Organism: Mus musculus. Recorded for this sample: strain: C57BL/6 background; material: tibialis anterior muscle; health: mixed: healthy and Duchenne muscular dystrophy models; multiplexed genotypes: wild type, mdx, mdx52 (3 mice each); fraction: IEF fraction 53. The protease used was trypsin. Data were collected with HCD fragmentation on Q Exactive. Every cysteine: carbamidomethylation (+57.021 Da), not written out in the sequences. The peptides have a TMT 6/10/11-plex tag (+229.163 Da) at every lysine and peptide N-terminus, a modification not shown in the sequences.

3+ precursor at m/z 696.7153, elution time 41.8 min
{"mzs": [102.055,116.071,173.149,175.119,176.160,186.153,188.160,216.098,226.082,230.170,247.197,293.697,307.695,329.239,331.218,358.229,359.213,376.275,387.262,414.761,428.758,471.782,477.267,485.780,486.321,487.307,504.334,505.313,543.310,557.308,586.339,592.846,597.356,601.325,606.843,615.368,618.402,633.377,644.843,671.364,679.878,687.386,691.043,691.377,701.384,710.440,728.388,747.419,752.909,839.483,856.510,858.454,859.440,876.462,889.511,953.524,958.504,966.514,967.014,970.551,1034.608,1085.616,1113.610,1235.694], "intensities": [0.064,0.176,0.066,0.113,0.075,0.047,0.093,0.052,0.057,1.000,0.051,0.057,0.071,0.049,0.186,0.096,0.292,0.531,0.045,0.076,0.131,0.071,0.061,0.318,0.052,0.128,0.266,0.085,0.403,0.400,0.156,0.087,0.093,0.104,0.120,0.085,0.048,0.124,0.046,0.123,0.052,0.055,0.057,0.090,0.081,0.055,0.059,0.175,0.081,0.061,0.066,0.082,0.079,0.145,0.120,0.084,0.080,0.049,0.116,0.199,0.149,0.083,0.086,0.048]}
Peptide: VRELENE[Methyl]VENEQK
Certainty: probable
PTMs: methylation on E7
Molecular formula: C83[13C]8H152N22[15N]2O31
Precursor mass error: -1.1 ppm
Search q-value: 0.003
Protein: Myosin-4 (Myh4, Q5SX39)
Location: 1823-1835
Interpreted peaks: 102.06: E immonium; 230.17: cleaved tag; 307.70: b3++; 329.24: b1+; 376.28: y1+; 428.76: b5++; 477.27: b6-NH3++; 485.78: b6++; 486.32: y2-H2O+; 487.31: y2-NH3+; 504.33: y2+; 557.31: b7++; 597.36: b3-NH3+; 606.84: b8++; 615.37: y3-H2O+; 633.38: y3+; 671.36: b9++; 691.04: precursor-NH3+++; 691.38: precursor-NH3+++ 13C; 710.44: b4-NH3+; 728.39: b10++; 747.42: y4+; 839.48: b5-NH3+; 856.51: b5+; 858.45: y5-H2O+; 859.44: y5-NH3+; 876.46: y5+; 953.52: b6-NH3+; 958.50: y6-NH3+; 970.55: b6+; 1085.62: a7+; 1113.61: b7+